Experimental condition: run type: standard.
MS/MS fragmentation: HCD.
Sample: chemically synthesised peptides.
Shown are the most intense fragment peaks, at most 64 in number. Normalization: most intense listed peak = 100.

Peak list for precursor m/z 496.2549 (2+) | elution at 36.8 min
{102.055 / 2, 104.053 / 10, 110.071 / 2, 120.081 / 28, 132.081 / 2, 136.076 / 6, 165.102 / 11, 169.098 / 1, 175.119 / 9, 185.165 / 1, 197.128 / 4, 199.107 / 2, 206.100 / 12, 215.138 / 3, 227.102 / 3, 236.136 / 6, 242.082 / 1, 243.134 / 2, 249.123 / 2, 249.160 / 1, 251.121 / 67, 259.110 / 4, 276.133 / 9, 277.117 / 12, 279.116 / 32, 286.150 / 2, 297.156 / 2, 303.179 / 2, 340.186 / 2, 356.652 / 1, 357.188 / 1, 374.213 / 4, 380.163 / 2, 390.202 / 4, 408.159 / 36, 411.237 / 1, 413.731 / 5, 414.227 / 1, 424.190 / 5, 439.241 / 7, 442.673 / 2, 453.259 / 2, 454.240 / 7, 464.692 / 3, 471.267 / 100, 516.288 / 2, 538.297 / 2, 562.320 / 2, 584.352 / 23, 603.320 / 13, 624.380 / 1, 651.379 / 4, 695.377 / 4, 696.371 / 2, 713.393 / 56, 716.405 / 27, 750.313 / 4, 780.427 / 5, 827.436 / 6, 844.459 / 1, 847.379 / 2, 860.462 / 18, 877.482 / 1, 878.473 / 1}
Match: MFEIPAGAR
Reliability: almost certain, 99%
Next best: -
Chemical formula: C44H70N12O12S; Calculated monoisotopic mass: 990.4957 Da; Error: -0.4 ppm; Explained intensity: 74%; Observed mass: 990.495 Da; Stretches of unproven order: G7-A8
Explained peaks: 102.055 immonium E, 104.053 immonium M, 120.081 immonium F, 169.098 int. PA, 175.119 y1, 215.138 int. EI-CO, 236.136 y5^2, 243.134 int. EI, 249.123 int. FE-CO, 251.121 a2, 259.110 int. FE-H2O, 277.117 int. FE, 279.116 b2, 286.150 y3-NH3, 297.156 int. PAGA, 303.179 y3, 340.186 int. EIP, 357.188 y4-NH3, 374.213 y4, 380.163 a3, 390.202 int. FEI, 408.159 b3, 454.240 y5-NH3, 471.267 y5, 584.352 y6, 695.377 y7-H2O, 696.371 y7-NH3, 713.393 y7, 860.462 y8